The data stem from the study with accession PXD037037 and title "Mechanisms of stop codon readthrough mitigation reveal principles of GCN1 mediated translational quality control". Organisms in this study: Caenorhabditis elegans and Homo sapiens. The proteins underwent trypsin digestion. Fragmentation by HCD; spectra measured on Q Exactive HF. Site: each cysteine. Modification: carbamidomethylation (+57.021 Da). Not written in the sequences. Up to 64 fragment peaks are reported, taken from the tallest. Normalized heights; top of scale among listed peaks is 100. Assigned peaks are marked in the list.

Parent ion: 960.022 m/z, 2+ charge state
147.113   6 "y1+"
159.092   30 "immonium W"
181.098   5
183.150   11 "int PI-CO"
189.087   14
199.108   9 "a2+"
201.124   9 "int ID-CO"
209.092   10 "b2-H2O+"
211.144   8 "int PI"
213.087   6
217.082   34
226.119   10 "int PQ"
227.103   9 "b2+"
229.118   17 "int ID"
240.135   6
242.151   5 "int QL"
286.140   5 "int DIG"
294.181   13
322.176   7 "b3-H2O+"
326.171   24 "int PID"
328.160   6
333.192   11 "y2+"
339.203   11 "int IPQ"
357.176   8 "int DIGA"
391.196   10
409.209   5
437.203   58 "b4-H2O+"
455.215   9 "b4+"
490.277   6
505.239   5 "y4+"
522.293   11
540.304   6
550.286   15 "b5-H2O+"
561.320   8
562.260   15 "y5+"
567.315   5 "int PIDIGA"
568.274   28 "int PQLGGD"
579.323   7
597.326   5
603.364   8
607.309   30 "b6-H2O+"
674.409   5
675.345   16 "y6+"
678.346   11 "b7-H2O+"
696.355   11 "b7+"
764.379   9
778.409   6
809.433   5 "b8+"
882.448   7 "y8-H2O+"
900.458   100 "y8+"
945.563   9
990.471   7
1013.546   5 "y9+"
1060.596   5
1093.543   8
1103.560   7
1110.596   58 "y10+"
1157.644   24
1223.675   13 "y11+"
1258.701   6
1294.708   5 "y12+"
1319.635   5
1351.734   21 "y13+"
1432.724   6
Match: EPIDIGALPIPQLGGDWK
Match confidence: 99%
Modifications: none
Molecular formula: C89H139N21O26
Calculated monoisotopic mass: 1918.0200 Da
Matched intensity: 71%
Bond coverage: 13 of 17
Source protein: DAF-16/FOXO Controlled, germline Tumor affecting (dct-18, O62277)
Residues: 153-170
Order taken from the database: E1-P2, I3-D4, P11-Q12, G15-D16
Another precursor seems to contribute: SEIPAAIHLCPEIWTPDTGLLTEALK/3 at m/z 959.17, with 217.082 is b2+; 561.320 is y5+; 674.409 is y6+; 945.563 is y9+; 1157.644 is y11+